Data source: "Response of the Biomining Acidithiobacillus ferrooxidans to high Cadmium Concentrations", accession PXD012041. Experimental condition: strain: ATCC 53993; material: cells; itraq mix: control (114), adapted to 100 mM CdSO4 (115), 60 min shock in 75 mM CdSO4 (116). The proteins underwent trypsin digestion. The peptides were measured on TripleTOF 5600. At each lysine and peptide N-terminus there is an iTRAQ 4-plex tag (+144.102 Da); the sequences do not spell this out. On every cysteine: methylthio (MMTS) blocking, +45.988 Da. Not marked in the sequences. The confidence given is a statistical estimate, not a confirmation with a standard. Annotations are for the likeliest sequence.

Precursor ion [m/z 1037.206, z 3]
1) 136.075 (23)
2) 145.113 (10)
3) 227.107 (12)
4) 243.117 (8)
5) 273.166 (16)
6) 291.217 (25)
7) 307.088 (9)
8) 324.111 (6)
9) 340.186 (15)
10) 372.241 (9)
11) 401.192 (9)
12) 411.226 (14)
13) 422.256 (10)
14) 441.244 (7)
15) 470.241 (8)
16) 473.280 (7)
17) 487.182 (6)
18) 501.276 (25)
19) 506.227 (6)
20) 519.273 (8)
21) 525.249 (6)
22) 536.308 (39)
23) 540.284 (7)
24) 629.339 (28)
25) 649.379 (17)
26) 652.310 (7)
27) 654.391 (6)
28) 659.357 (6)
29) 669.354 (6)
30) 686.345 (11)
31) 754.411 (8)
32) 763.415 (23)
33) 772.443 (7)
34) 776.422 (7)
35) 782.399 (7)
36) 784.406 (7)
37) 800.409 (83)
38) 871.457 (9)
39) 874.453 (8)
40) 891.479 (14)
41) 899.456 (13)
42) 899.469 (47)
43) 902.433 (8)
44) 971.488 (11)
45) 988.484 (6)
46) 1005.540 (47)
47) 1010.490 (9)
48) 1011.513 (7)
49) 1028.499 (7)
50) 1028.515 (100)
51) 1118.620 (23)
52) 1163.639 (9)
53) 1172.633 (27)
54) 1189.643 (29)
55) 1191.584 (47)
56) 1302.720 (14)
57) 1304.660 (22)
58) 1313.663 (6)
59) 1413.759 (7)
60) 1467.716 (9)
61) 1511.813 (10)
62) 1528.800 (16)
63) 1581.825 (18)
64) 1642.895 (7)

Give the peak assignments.
y1 291.217, y2 422.256, y3 536.308, y4 649.379, y5 763.415, y6 891.479, y7 1005.540, y8 1118.620, y9 1189.643, y10 1302.720, y12 1528.800, y13 1642.895, b1 273.166, b2 372.241, b3 501.276, b4 629.339, b6 800.409, b7 899.469, b8 1028.515, b9 1191.584, b10 1304.660, b11 1467.716, y3-NH3 519.273, y6-NH3 874.453, y7-NH3 988.484, y9-NH3 1172.633, y11-H2O 1413.759, y12-NH3 1511.813, b6-H2O 782.399, b8-H2O 1010.490, a3 473.280, int PEL 340.186, int PELA 411.226, int NVEY 506.227, immonium Y 136.075

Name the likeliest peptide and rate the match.
QVEQGNVEYLYNPELAINQNINMK
Confidence: high
Other contenders: none

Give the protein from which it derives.
Heterodisulfide reductase subunit B (DN052_09280, A0A2W1K1P5), residues 423 to 446.

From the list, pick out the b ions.
b1, b2, b3, b4, b6, b7, b8, b9, b10 and b11.